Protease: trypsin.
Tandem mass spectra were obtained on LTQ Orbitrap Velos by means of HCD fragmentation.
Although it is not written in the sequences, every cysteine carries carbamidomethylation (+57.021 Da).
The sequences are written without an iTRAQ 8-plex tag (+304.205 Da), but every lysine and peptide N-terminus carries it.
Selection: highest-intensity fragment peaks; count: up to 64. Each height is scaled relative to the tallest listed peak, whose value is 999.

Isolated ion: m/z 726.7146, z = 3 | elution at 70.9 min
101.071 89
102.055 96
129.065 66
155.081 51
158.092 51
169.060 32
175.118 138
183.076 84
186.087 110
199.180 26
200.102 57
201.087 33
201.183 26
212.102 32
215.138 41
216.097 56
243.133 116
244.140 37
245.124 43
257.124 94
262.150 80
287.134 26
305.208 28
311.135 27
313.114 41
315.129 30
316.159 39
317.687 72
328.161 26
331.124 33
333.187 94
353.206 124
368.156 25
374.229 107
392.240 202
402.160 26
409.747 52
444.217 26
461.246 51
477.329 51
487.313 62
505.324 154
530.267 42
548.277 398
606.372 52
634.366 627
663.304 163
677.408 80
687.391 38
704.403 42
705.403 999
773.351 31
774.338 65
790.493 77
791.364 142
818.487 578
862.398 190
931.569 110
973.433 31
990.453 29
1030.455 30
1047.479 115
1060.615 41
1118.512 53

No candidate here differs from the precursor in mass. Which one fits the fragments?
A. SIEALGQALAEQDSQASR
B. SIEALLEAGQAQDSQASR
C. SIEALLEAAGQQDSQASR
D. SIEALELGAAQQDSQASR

Option B: SIEALLEAGQAQDSQASR.

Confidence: 99%
Peak identities:
- 175.12: y1
- 262.15: y2
- 333.19: y3
- 461.25: y4
- 548.28: y5
- 663.30: y6
- 791.36: y7
- 862.40: y8
- 990.45: y9
- 1047.48: y10
- 1118.51: y11
- 392.24: b1
- 505.32: b2
- 634.37: b3
- 705.40: b4
- 818.49: b5
- 931.57: b6
- 1060.62: b7
- 158.09: y1-NH3
- 244.14: y2-H2O
- 245.12: y2-NH3
- 316.16: y3-NH3
- 444.22: y4-NH3
- 530.27: y5-H2O
- 773.35: y7-H2O
- 774.34: y7-NH3
- 973.43: y9-NH3
- 1030.46: y10-NH3
- 487.31: b2-H2O
- 687.39: b4-H2O
- 477.33: a2
- 606.37: a3
- 677.41: a4
- 790.49: a5
- 129.07: int(AG)
- 183.08: int(EA-H2O)
- 186.09: int(GQ)
- 200.10: int(QA)
- 201.09: int(EA)
- 215.14: int(IE-CO)
- 216.10: int(SQ)
- 243.13: int(IE)
- 257.12: int(AGQ)
- 287.13: int(SQA)
- 313.11: int(QDS-H2O)
- 315.13: int(AQD)
- 328.16: int(QAQ)
- 331.12: int(QDS)
- 402.16: int(AQDS)
- 101.07: imm. Q
- 102.06: imm. E
- 305.21: whole tag